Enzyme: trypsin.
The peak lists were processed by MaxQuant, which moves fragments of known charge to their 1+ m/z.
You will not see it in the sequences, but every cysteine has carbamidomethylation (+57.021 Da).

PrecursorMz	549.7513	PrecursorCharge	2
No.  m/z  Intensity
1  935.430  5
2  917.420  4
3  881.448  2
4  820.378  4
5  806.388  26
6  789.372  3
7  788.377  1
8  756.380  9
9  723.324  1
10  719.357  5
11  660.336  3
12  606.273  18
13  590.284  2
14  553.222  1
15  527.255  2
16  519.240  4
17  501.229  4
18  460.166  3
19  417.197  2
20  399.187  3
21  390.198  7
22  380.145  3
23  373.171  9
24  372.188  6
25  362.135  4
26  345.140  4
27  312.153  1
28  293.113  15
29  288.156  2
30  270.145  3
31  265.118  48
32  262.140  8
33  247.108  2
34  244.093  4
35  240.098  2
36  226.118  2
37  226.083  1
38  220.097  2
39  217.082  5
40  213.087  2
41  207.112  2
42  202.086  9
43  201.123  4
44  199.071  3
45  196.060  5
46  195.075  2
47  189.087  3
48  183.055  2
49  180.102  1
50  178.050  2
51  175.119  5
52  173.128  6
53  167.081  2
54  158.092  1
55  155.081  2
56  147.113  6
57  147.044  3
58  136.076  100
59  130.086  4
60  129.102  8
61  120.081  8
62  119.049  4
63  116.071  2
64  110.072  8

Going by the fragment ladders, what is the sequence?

The 2+ precursor ion, m/z 549.7513, has neutral mass 1097.488 Da.

y ions: C-terminus first, starting mass water plus a proton (19.018):
y1 147.113: +128.095 = K
y2 262.140: +115.027 = D
y3 390.198: +128.058 = Q
y4 519.240: +129.042 = E
y5 606.273: +87.033 = S
y6 719.357: +113.084 = L/I
y7 806.388: +87.031 = S
y8 935.430: +129.042 = E
Intact peptide (MH+) less the final y ion: 163.07 = Y

b ions in order from the N-terminus, measured from a proton (1.007):
b2 293.113: +292.106 = a mass that would fit E + Y
b3 380.145: +87.032 = S

The matched peptide reads YESLSEQDK and has a calculated mass of 1097.488 Da. The masses do not tell L from I, so that choice is not read from the ladders.

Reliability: confident, 99%
Peaks accounted for:
y(1)-H2O: 129.10
y(1)-NH3: 130.09
immonium Y: 136.08
y(1): 147.11
internal SL-CO: 173.13
internal ES-CO: 189.09
internal ES-H2O: 199.07
internal SL: 201.12
internal ES: 217.08
internal QD: 244.09
y(2): 262.14
a(2): 265.12
internal SLS-H2O: 270.15
internal SLS: 288.16
b(2): 293.11
internal SEQ: 345.14
b(3)-H2O: 362.14
y(3)-H2O: 372.19
y(3)-NH3: 373.17
b(3): 380.15
y(3): 390.20
internal ESLS: 417.20
internal SEQD: 460.17
y(4)-H2O: 501.23
y(4): 519.24
y(5): 606.27
y(6): 719.36
y(7)-H2O: 788.38
y(7): 806.39
y(8)-H2O: 917.42
y(8): 935.43